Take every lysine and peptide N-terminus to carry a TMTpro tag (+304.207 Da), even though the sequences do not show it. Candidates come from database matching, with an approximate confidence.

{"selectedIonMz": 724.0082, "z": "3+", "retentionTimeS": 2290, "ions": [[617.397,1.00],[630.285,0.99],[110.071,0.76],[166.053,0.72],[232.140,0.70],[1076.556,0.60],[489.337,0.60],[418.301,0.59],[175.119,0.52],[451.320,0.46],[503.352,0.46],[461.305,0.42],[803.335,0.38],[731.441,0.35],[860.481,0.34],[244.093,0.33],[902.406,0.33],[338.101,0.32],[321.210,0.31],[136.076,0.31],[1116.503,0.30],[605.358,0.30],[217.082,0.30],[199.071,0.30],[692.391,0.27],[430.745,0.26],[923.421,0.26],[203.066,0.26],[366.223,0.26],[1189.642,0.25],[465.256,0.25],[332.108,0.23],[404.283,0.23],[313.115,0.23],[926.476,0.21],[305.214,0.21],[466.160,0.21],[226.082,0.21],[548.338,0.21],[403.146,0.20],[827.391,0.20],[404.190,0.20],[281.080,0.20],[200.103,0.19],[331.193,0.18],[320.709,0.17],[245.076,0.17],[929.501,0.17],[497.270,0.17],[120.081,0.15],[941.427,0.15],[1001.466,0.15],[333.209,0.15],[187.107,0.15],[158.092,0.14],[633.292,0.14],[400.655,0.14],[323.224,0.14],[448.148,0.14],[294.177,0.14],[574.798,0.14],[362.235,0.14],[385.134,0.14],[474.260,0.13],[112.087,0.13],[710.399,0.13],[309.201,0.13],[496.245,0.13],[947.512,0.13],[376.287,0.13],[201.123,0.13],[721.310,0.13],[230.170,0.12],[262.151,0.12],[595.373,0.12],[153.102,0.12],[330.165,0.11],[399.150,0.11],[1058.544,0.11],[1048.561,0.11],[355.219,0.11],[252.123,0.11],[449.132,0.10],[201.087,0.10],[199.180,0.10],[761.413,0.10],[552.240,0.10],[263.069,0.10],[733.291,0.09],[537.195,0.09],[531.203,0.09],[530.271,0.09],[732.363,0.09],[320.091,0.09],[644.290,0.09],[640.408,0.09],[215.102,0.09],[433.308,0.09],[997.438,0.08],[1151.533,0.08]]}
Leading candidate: IAQNESELISDEAQGDM[Oxidation], firm, 99%
Modified residues: oxidation on M17
Calculated monoisotopic mass: 2169.0068 Da
Backbone bonds with an ion: 13 of 16
From protein: Unconventional myosin-VI (Myo6, Q64331)
Neutral mass: 2169.003 Da
Peak labels: 166.05 = y1 | 281.08 = y2 | 338.10 = y3 | 466.16 = y4 | 537.20 = y5 | 418.30 = b1 | 489.34 = b2 | 617.40 = b3 | 731.44 = b4 | 860.48 = b5 | 947.51 = b6 | 1076.56 = b7 | 1189.64 = b8 | 217.08 = y2-CH4SO | 263.07 = y2-H2O | 320.09 = y3-H2O | 448.15 = y4-H2O | 449.13 = y4-NH3 | 929.50 = b6-H2O | 1058.54 = b7-H2O | 1048.56 = a7 | 330.17 = internal SEL | 332.11 = internal SDE | 403.15 = internal SDEA | 305.21 = tag ion

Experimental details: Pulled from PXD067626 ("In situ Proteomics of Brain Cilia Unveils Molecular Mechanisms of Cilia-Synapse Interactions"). Species sampled: Mus musculus. Conditions of this sample: extract: streptavidin-enriched biotinylated proteins; fraction: fraction 2. Proteins were cut into peptides with trypsin. Fragmentation = HCD.